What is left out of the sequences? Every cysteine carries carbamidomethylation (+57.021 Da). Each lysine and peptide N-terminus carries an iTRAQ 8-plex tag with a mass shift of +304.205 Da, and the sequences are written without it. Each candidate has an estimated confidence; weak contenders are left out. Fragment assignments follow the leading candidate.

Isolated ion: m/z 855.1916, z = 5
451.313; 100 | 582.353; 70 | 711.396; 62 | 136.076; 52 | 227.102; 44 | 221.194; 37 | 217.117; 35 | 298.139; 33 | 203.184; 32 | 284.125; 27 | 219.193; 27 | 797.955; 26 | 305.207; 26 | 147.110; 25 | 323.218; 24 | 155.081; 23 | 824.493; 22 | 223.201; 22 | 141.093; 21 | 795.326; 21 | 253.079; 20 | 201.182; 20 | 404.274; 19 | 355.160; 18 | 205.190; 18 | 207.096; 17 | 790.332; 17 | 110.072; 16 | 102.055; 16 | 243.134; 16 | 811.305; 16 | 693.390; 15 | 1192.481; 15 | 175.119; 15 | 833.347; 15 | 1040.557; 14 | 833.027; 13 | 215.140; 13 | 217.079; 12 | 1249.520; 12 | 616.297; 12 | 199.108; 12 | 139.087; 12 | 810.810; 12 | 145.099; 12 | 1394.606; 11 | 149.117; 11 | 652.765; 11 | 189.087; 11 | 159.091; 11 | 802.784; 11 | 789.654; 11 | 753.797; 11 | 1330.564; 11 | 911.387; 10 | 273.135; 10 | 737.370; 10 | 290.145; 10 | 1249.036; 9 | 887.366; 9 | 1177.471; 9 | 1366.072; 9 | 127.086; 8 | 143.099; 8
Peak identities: 451.31 -> y1 +K; 582.35 -> y2 +M; 711.40 -> y3 +E; 824.49 -> y4 +I; 1040.56 -> y6 +SE; 1192.48 -> b18++; 795.33 -> b18+++; 1249.04 -> b19++ +I; 833.03 -> b19+++; 1330.56 -> b20++ +Y; 887.37 -> b20+++; 1366.07 -> b21++ +A; 1394.61 -> b22++ +G; 693.39 -> y3-H2O; 284.13 -> internal GPE; 298.14 -> internal PEA; 355.16 -> internal AGPE; 102.06 -> imm. E; 110.07 -> imm. H; 136.08 -> imm. Y; 159.09 -> imm. W
Potential peptides:
* NWGHHWNEN[Deamidated]GASDNPCSDIYAGPEAFSEIEMK (0.55)
* N[Deamidated]WGHHWNENGASDNPCSDIYAGPEAFSEIEMK (0.15)
* NWGHHWN[Deamidated]ENGASDNPCSDIYAGPEAFSEIEMK (0.10)
* NWGHHWNENGASDN[Deamidated]PCSDIYAGPEAFSEIEMK (0.10)
* something else (0.10)
The site of the modification is ambiguous.
Neutral mass: 4270.922 Da

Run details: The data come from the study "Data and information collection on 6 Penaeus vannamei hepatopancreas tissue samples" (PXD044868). Origin (species): Penaeus vannamei. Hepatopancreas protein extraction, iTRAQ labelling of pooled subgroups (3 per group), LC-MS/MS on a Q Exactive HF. Experimental condition: material: hepatopancreas; treatment: white spot syndrome virus infection; time: 12 h post infection. Digestion of the proteins employed trypsin. The data come from Q Exactive HF.